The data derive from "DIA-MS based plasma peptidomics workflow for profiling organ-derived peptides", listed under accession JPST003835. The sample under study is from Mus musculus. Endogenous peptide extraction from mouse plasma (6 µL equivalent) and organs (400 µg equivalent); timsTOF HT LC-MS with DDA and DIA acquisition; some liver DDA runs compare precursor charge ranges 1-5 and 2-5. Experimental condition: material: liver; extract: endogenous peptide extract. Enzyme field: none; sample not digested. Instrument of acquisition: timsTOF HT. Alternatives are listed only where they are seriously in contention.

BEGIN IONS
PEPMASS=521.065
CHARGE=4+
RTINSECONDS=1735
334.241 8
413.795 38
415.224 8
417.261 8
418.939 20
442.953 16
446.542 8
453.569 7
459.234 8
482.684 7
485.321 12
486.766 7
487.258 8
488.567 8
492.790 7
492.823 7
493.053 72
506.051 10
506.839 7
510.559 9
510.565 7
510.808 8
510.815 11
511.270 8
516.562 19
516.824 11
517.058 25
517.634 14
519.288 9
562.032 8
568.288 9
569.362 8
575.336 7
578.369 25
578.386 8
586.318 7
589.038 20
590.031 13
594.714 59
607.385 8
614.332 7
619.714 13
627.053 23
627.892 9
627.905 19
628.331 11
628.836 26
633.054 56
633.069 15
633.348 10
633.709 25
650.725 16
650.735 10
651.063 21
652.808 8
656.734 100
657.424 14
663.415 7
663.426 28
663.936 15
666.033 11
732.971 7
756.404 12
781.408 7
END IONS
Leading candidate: [+42.0106]-AADTRAKAVTLDLRRRLL
Assignment confidence: very strong, 99%
Intensity explained: 43%; Cleavages seen: 9 of 17; Protein's organism: Mus musculus; Precursor neutral mass: 2080.231 Da; Residues the ladder does not order: T4-A6, T10-D12, L13-L17
Assignments:
m/z 413.795: y6++
m/z 418.939: y10+++
m/z 485.321: y12+++
m/z 516.562: precursor-H2O++++
m/z 569.362: y9-H2O++
m/z 578.369: y9++
m/z 594.714: y15+++
m/z 627.905: y10++
m/z 628.331: b12++
m/z 633.054: y16+++
m/z 650.725: b17+++
m/z 651.063: b17+++ 13C
m/z 656.734: y17+++
m/z 663.426: y11++
m/z 756.404: b7